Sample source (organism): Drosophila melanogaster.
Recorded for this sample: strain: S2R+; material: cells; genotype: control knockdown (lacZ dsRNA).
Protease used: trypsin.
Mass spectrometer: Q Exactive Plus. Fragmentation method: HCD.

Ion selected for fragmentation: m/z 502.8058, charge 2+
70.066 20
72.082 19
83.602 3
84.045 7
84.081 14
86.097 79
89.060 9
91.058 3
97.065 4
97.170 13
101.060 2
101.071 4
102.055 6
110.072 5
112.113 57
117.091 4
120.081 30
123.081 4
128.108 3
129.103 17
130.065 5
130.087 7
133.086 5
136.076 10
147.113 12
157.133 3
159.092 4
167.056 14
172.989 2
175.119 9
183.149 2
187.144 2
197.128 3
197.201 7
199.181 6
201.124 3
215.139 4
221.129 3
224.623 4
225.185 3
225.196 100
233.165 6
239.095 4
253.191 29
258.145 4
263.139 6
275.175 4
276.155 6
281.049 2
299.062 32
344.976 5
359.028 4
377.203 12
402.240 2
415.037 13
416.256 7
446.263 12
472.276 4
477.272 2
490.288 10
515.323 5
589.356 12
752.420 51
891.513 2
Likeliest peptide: unknown
Precursor neutral mass: 1003.597 Da